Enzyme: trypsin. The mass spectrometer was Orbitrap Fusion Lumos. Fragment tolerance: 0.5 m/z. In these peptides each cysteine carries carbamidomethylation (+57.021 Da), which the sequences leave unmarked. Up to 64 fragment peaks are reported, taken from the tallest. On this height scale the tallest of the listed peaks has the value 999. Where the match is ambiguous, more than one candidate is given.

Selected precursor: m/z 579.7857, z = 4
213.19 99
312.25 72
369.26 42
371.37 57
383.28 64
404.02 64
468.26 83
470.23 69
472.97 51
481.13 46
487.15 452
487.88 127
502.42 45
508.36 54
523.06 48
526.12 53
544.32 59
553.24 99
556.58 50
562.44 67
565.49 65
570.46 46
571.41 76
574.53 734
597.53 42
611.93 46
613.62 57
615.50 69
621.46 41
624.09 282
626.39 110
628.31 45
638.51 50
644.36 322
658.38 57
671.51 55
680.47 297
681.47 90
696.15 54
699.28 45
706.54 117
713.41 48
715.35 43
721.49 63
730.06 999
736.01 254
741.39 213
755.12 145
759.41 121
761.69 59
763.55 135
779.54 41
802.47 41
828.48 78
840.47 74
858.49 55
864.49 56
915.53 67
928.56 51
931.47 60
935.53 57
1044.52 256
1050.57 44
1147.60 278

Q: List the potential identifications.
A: SGEVDGLTVPDVPDATHGVGHTR
Estimated probability: 99%

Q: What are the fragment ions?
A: 626.39 is y6 | 763.55 is y7 +H | 864.49 is y8 +T | 935.53 is y9 +A | 468.26 is y9²⁺ | 1050.57 is y10 +D | 1147.60 is y11 +P | 574.53 is y11²⁺ | 624.09 is y12²⁺ +V | 730.06 is y14²⁺ +PD | 487.15 is y14³⁺ | 779.54 is y15²⁺ +V | 658.38 is b7 | 759.41 is b8 +T | 858.49 is b9 +V | 741.39 is b8-H2O | 840.47 is b9-H2O